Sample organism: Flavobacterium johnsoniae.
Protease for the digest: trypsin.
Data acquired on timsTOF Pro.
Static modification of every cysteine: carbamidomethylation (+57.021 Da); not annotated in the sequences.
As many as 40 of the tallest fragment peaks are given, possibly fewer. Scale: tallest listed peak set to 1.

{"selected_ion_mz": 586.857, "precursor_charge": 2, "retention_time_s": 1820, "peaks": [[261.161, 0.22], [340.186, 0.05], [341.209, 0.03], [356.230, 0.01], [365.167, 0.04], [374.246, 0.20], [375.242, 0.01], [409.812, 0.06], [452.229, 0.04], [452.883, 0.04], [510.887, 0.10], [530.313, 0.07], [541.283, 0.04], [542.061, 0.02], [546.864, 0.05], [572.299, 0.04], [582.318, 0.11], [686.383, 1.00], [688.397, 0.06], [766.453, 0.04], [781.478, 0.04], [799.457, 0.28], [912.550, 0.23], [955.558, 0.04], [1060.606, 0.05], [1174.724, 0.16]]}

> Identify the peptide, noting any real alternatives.
IFLIPNKEAK - 99%

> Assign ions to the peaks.
- y6+, 686.383
- y7+, 799.457
- y8+, 912.550
- b2+, 261.161
- b3+, 374.246
- y9++, 530.313
- b8+, 955.558
- y5-NH3+, 572.299
- b3-H2O+, 356.230

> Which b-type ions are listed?
b2, b3 and b8.

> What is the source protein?
LysM domain-containing protein (SAMN05444388_103230, A0A1M5KVG6), residues 284 to 293.

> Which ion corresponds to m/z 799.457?
m/z 799.457 = y7+; the last 7 residues (IPNKEAK), charge 1+.

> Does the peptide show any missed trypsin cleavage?
Missed cleavage count: 1; located after K7.